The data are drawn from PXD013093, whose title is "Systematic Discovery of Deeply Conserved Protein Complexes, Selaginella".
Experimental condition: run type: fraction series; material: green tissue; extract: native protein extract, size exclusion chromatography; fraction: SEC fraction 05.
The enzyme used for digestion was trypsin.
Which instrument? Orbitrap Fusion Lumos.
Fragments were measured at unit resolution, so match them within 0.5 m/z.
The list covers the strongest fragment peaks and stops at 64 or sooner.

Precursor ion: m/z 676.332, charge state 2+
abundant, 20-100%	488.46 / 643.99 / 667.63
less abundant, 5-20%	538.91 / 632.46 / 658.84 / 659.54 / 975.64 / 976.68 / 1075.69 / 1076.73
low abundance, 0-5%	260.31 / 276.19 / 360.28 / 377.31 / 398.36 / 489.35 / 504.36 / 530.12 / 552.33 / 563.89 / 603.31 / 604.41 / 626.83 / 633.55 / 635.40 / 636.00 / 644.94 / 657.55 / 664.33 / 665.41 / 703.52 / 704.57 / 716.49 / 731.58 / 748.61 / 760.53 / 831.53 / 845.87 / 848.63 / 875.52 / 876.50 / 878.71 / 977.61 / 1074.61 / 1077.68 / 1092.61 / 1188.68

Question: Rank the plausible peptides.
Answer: QFTPM[+15.9949]VQEDLK 99%

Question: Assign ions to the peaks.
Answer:
488.46: y8^2+
504.36: y4
538.91: y9^2+
604.41: b5-NH3
632.46: y5
633.55: y5 isotope
667.63: parent-H2O^2+
703.52: b6-NH3
704.57: b6-NH3 isotope
731.58: y6
975.64: y8
976.68: y8 isotope
1075.69: b9-NH3
1076.73: y9
1077.68: y9 isotope
1092.61: b9